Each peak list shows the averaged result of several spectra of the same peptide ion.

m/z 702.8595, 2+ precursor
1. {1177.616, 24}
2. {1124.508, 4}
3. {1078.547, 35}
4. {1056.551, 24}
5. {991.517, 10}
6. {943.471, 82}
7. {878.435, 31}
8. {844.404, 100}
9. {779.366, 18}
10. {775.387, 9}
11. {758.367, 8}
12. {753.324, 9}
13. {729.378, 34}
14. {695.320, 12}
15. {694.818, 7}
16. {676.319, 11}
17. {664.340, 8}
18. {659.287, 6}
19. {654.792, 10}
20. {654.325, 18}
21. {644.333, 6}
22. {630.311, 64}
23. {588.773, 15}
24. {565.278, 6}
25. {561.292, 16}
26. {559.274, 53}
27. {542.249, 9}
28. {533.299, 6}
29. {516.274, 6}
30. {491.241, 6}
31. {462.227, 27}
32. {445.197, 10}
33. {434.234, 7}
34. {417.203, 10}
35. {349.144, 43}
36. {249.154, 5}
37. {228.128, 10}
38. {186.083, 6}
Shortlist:
  ANYLVDVAPGTER (0.99)
Modified residues: none | Formula: C61H97N17O21
Annotated peaks: y8 at 844.404, b9 at 943.471, y6 at 630.311, y5 at 559.274, b3 at 349.144, y7 at 729.378, b4 at 462.227, y10 at 1056.551, b5 at 561.292, b6 at 676.319, b4-NH3 at 445.197, y5-NH3 at 542.249, b7 at 775.387, b7-NH3 at 758.367, a4 at 434.234, int YLVD at 491.241, b2 at 186.083, a5 at 533.299, b6-NH3 at 659.287

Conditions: The material is from Zea mays. Spectra were acquired by CID fragmentation.